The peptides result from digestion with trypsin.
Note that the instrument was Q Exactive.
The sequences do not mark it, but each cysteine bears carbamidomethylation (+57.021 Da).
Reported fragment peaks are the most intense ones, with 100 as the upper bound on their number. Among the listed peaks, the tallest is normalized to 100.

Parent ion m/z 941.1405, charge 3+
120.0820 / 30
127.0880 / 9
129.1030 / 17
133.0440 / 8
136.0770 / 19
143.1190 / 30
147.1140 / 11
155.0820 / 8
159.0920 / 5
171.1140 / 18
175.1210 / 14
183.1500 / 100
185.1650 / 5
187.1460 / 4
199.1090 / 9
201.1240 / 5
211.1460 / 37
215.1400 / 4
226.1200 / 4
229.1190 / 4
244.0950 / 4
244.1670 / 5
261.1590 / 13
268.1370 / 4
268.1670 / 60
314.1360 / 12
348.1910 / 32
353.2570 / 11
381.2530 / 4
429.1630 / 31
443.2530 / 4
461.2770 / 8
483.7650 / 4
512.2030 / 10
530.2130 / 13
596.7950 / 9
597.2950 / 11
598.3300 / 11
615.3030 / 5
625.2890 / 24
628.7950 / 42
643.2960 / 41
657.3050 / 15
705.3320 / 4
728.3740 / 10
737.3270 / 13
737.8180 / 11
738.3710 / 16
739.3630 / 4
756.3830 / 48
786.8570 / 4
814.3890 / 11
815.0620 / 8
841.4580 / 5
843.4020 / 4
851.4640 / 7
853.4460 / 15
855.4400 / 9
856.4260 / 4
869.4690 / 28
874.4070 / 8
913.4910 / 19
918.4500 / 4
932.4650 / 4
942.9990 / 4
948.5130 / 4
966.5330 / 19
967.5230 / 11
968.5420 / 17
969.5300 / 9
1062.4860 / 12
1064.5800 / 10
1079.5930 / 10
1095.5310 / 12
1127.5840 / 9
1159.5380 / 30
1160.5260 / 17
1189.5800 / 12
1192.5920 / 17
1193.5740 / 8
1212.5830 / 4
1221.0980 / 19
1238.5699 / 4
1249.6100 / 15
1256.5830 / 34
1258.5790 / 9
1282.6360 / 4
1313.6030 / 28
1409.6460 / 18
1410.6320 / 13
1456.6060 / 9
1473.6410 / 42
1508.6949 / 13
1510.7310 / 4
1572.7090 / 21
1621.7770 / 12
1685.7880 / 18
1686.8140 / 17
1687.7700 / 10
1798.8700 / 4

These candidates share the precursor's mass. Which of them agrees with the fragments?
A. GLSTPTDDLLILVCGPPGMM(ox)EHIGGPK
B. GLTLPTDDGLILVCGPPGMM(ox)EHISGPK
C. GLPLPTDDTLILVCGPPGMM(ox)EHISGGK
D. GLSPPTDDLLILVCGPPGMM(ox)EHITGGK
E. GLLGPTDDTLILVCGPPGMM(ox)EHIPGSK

C = GLPLPTDDTLILVCGPPGMM(ox)EHISGGK. Matched b and y ion counts: 4 for A, 3 for B, 23 for C, 4 for D and 3 for E.

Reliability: fairly high
Also possible: GLPLPTDDTLILVCGPPGM(ox)MEHISGGK (very low)
Interpreted peaks (top candidate): b3 (268.1670), y14 (1473.6410), y12^2+ (628.7950), int. PTDDTL (643.2960), y12 (1256.5830), y4 (348.1910), int. PTDD (429.1630), y11 (1159.5380), a2 (143.1190), y13 (1313.6030), y15 (1572.7090), y23^2+ (1221.0980), y14-64 (1409.6460), b2 (171.1140), y16 (1685.7880), y12-64 (1192.5920), y1-18 (129.1030), y13-64 (1249.6100), y13^2+ (657.3050), int. PTDDT (530.2130), y3 (261.1590), y14^2+ (737.3270), int. PTD (314.1360), y10 (1062.4860), y11-64 (1095.5310), y1 (147.1140), y6 (598.3300), a4 (353.2570), y12-64^2+ isotope (597.2950), y12-64^2+ (596.7950), y14-17 (1456.6060), y5 (461.2770), immonium C(cam) (133.0440), y8 (874.4070), y23-17^2+ (1212.5830), y16^2+ (843.4020), y15^2+ (786.8570), y17 (1798.8700), int. DTLI (443.2530), y12-18 (1238.5699), b4 (381.2530)